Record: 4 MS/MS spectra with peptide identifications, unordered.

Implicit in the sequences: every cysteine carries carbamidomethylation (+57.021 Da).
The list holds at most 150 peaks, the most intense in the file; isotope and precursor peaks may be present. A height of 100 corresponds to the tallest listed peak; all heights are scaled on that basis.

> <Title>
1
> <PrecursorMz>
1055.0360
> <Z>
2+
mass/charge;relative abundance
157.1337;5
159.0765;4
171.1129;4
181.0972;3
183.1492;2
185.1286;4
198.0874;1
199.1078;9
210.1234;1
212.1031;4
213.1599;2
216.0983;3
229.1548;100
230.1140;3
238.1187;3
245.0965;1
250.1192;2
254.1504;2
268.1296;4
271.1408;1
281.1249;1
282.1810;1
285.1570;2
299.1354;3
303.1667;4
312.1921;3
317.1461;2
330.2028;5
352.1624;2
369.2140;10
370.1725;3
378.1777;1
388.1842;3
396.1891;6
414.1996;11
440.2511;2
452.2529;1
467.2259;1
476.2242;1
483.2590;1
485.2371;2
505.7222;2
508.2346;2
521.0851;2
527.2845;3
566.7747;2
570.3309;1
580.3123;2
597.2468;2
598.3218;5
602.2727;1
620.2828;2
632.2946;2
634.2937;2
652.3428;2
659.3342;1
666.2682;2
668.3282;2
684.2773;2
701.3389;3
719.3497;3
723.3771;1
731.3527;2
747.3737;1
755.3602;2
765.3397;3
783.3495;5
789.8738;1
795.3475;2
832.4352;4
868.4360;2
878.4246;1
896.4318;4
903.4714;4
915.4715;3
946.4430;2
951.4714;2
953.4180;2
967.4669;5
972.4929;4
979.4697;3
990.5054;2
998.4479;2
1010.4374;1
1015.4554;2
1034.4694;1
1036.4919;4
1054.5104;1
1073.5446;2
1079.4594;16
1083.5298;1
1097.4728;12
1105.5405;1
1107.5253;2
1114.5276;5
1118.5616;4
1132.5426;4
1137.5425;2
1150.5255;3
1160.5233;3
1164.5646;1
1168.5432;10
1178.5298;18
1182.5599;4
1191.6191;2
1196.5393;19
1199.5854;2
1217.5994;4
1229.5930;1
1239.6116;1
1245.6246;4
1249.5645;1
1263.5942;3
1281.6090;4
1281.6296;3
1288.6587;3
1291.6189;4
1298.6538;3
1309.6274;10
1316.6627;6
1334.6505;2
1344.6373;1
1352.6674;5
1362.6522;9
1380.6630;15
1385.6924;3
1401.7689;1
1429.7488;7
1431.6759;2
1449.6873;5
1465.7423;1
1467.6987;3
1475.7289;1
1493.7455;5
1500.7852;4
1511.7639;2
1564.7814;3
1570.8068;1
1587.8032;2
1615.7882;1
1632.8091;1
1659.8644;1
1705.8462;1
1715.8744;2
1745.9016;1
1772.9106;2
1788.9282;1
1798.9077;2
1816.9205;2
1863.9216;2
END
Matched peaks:
y2 +PL: 229.1548
y3 +T: 330.2028
y16: 1511.7639
b2 +AL: 185.1286
b3 +P: 282.1810
b6 +TSQ: 598.3218
b9 +PM(ox)H: 979.4697
b10 +G: 1036.4919
b11 +T: 1137.5425
b13 +GS: 1281.6090
b14 +V: 1380.6630
b15 +I: 1493.7455
b15++: 747.3737
b16 +A: 1564.7814
y3-H2O: 312.1921
y4-H2O: 369.2140
y5-H2O: 440.2511
y6-H2O: 527.2845
b5-H2O: 452.2529
b6-H2O: 580.3123
b9-CH4SO: 915.4715
b10-CH4SO: 972.4929
b11-CH4SO: 1073.5446
b13-CH4SO: 1217.5994
b13-H2O: 1263.5942
b13-H2O++: 632.2946
b14-CH4SO: 1316.6627
b14-H2O: 1362.6522
b15-CH4SO: 1429.7488
b15-H2O: 1475.7289
b16-CH4SO: 1500.7852
b18-NH3: 1705.8462
b19-CH4SO: 1715.8744
b20-CH4SO: 1816.9205
a2: 157.1337
a6: 570.3309
a9: 951.4714
a14: 1352.6674
a15: 1465.7423
internal GTG-H2O: 198.0874
internal ASA-H2O: 212.1031
internal GTG: 216.0983
internal ASA: 230.1140
internal TSQ-H2O: 299.1354
internal TSQ: 317.1461
internal PTSQ: 414.1996
internal PM(ox)HGTG: 597.2468
Best candidate: ALPTSQPM(ox)HGTGSVIASAGTPL (98%)
Mass error: +0.1 ppm
Explained intensity: 46%
Organism: Caenorhabditis elegans
Precursor neutral mass: 2108.057 Da

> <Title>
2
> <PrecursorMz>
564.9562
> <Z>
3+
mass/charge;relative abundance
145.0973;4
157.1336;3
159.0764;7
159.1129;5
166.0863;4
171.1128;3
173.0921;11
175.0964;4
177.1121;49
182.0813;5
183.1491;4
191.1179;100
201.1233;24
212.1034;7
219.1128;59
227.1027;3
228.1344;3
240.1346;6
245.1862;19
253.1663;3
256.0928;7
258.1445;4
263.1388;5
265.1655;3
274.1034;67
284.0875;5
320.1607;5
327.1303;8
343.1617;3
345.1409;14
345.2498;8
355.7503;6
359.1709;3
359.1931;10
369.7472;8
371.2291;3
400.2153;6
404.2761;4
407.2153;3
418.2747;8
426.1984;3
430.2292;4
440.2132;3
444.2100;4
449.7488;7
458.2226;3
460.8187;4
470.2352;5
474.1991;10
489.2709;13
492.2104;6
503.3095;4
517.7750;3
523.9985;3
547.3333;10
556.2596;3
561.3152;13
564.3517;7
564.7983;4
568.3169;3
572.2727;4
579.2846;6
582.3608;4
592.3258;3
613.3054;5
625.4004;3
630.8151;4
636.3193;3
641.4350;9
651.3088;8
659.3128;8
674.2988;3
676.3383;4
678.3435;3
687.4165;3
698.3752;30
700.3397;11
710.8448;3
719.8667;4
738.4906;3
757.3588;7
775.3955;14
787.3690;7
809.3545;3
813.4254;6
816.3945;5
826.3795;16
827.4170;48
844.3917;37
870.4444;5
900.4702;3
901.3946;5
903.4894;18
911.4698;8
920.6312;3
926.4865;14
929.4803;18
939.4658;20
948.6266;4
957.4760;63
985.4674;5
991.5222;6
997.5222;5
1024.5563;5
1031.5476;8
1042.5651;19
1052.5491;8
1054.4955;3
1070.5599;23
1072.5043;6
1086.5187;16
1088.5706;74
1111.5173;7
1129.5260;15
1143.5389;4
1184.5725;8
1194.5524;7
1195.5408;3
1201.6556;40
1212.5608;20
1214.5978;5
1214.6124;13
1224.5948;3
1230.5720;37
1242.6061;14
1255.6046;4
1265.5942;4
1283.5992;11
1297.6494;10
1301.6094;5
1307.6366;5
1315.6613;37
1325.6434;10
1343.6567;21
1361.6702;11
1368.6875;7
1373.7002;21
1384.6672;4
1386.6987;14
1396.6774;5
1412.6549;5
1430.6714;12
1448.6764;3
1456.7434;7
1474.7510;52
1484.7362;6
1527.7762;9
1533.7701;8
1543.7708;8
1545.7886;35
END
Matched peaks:
y2 +LL: 245.1862
y7: 775.3955
y8 +K: 903.4894
y9 +Q: 1031.5476
y10 +G: 1088.5706
y11 +I: 1201.6556
y13 +GD: 1373.7002
y14 +T: 1474.7510
y15 +A: 1545.7886
b2 +FA: 219.1128
b3 +T: 320.1607
b5 +GD: 492.2104
b14: 1448.6764
y4-H2O: 371.2291
y10-H2O: 1070.5599
y11-H2O++: 592.3258
y13-H2O++: 678.3435
y14-H2O: 1456.7434
y15-H2O: 1527.7762
b4-H2O: 359.1709
b5-H2O: 474.1991
b14-H2O: 1430.6714
a2: 191.1179
internal GSL-H2O: 240.1346
internal TGD-H2O: 256.0928
internal GSL: 258.1445
internal TGD: 274.1034
internal GDIG: 343.1617
internal ATGD: 345.1409
Best candidate: FATGDIGQKRDDGSLL (99%)
Mass error: -0.6 ppm
Explained intensity: 37%
Organism: Caenorhabditis elegans
Precursor neutral mass: 1691.847 Da

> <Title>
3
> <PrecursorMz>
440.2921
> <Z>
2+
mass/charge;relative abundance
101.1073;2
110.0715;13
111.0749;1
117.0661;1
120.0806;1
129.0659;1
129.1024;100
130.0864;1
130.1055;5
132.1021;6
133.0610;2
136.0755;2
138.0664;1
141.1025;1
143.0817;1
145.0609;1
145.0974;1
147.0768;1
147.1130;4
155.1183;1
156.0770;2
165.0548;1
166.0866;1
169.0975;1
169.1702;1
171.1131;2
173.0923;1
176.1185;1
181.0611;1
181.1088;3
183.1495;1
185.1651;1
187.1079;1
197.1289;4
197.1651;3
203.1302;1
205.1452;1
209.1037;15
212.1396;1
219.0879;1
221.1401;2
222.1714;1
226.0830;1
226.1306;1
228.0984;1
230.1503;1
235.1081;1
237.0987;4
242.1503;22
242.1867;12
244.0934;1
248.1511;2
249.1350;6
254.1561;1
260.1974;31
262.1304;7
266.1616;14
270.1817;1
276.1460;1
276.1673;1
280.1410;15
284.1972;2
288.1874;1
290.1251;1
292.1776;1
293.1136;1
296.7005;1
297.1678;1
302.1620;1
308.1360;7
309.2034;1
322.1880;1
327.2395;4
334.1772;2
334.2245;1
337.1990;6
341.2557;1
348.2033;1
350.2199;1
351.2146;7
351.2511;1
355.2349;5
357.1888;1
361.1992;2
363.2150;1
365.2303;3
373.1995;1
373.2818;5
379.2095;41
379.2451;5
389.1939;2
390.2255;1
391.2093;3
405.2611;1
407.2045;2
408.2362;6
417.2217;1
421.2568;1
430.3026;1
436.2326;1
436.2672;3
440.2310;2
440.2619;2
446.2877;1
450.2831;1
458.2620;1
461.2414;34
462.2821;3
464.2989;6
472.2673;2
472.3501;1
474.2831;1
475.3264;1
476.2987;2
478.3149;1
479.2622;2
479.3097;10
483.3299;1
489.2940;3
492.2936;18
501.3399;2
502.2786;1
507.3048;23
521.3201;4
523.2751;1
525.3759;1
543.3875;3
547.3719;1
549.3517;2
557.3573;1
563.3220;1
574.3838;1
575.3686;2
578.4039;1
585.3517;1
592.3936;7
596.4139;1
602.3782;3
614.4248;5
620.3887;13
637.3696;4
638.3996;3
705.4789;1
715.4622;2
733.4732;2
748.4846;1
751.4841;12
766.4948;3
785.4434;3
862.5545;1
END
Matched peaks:
y1 +L: 132.1021
y2 +K: 260.1974
y3 +I: 373.2818
y4 +V: 472.3501
y5 +A: 543.3875
y6 +A: 614.4248
y7 +H: 751.4841
b2 +KH: 266.1616
b3 +A: 337.1990
b4 +A: 408.2362
b5 +V: 507.3048
b5++: 254.1561
b6 +I: 620.3887
b7 +K: 748.4846
y2-H2O: 242.1867
b2-H2O: 248.1511
b2-NH3: 249.1350
b4-H2O: 390.2255
b4-NH3: 391.2093
b5-H2O: 489.2940
b6-H2O: 602.3782
a1: 101.1073
a3: 309.2034
a5: 479.3097
a6: 592.3936
internal AAV: 242.1503
internal HAA: 280.1410
internal AVI: 284.1972
internal VIK: 341.2557
internal AAVI: 355.2349
internal HAAV: 379.2095
H immonium: 110.0715
H immonium isotope: 111.0749
Best candidate: KHAAVIKL (99%)
Mass error: -0.6 ppm
Explained intensity: 45%
Organism: Caenorhabditis elegans
Precursor neutral mass: 878.570 Da

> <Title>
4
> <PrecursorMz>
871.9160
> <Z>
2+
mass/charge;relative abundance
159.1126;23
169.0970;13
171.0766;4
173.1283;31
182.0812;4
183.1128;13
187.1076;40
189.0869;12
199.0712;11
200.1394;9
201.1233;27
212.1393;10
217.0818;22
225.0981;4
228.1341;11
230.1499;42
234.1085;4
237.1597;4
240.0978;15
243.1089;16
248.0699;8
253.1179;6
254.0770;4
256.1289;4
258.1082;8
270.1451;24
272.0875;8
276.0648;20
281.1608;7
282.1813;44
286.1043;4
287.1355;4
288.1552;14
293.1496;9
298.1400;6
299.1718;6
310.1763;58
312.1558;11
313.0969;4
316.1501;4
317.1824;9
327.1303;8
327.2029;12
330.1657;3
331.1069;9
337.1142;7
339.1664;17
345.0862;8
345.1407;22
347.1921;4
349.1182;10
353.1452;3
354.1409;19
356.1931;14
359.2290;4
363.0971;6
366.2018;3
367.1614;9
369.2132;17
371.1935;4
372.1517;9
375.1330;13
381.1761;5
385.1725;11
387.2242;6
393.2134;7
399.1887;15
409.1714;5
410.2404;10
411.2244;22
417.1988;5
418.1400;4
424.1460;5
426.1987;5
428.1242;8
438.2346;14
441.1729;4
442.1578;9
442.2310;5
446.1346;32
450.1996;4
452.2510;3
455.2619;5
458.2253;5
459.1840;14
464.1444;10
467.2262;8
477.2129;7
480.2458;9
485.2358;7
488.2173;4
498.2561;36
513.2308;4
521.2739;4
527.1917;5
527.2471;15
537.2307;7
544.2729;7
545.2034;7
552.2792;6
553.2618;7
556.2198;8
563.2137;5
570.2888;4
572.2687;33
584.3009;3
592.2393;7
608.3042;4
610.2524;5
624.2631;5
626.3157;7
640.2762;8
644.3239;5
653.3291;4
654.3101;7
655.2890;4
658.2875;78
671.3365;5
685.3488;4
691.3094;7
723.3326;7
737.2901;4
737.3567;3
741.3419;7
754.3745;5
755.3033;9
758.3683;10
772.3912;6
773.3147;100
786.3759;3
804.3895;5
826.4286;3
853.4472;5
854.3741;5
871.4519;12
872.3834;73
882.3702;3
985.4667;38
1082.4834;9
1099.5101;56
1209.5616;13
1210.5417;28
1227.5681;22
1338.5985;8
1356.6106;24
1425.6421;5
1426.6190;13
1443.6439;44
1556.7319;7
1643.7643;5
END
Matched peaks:
y1 +Y: 182.0812
y2 +K: 310.1763
y3 +T: 411.2244
y4 +S: 498.2561
y5 +C: 658.2875
y6 +D: 773.3147
y8 +LV: 985.4667
y9 +N: 1099.5101
y10 +Q: 1227.5681
y11 +E: 1356.6106
y12 +S: 1443.6439
y13 +L: 1556.7319
y14 +S: 1643.7643
b2 +VS: 187.1076
b4 +LS: 387.2242
b6 +EQ: 644.3239
b7 +N: 758.3683
y2-NH3: 293.1496
y3-H2O: 393.2134
y4-H2O: 480.2458
y5-H2O: 640.2762
y6-H2O: 755.3033
y7-H2O: 854.3741
y9-NH3: 1082.4834
y10-H2O: 1209.5616
y10-NH3: 1210.5417
y11-H2O: 1338.5985
y12-H2O: 1425.6421
y12-NH3: 1426.6190
b2-H2O: 169.0970
b3-H2O: 282.1813
b4-H2O: 369.2132
b6-H2O: 626.3157
b7-NH3: 741.3419
b8-H2O: 853.4472
a2: 159.1126
a4: 359.2290
internal ST-H2O: 171.0766
internal SL-CO: 173.1283
internal SL-H2O: 183.1128
internal ST: 189.0869
internal SE-H2O: 199.0712
internal NL-CO: 200.1394
internal SL: 201.1233
internal TK-H2O: 212.1393
internal SE: 217.0818
internal NL: 228.1341
internal TK: 230.1499
internal EQ-H2O: 240.0978
internal QN: 243.1089
internal CS: 248.0699
internal EQ: 258.1082
internal SLS-H2O: 270.1451
internal DC: 276.0648
internal SLS: 288.1552
internal STK-H2O: 299.1718
internal LSE-H2O: 312.1558
internal STK: 317.1824
internal SEQ-H2O: 327.1303
internal NLV: 327.2029
internal LSE: 330.1657
internal CST-H2O: 331.1069
internal DCS-H2O: 345.0862
internal SEQ: 345.1407
internal CST: 349.1182
internal EQN-H2O: 354.1409
internal QNL: 356.1931
internal DCS: 363.0971
internal EQN: 372.1517
internal VDC: 375.1330
internal SLSE: 417.1988
internal NLVD: 442.2310
internal QNLV: 455.2619
internal LSEQ: 458.2253
internal SEQN: 459.1840
internal DCST: 464.1444
internal CSTK: 477.2129
internal EQNL: 485.2358
internal LVDC: 488.2173
Best candidate: VSLSEQNLVDCSTKY (99%)
Mass error: -1.0 ppm
Explained intensity: 71%
Organism: Caenorhabditis elegans
Precursor neutral mass: 1741.817 Da

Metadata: Organism of origin: Caenorhabditis elegans. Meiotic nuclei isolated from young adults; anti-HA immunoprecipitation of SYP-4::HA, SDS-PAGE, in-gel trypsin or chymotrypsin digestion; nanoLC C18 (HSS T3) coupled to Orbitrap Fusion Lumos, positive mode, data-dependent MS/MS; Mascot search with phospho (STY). The digestion used chymotrypsin.